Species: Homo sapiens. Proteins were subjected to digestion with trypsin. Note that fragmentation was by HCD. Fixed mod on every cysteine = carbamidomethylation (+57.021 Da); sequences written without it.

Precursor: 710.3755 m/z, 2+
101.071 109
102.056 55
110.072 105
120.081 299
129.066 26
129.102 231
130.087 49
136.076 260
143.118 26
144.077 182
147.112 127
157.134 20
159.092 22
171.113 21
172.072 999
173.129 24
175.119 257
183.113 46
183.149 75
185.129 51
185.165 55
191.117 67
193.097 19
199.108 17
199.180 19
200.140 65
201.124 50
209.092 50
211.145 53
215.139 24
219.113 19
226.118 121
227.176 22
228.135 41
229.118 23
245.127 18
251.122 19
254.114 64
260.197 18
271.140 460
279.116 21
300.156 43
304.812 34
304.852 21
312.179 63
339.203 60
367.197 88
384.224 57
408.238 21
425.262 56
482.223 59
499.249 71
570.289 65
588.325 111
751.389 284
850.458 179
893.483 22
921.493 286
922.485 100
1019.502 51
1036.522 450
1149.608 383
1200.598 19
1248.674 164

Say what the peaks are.
mz,ion
101.071,imm Q
110.072,imm H
136.076,imm Y
143.118,AV-28 internal
144.077,a1
171.113,AV internal
172.072,b1
175.119,y1
201.124,LD-28 internal
229.118,LD internal
254.114,b2-17
271.140,b2
300.156,LDA internal
312.179,y2
367.197,b3-17
384.224,b3
408.238,y3-17
425.262,y3
482.223,b4-17
499.249,b4
570.289,b5
588.325,y4
751.389,y5
850.458,y6
921.493,y7
1019.502,y8-17
1036.522,y8
1149.608,y9
1248.674,y10

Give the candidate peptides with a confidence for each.
[Carbamyl]-QVLDAVYYLHR
Reliability: 99%
Alternative assignments: -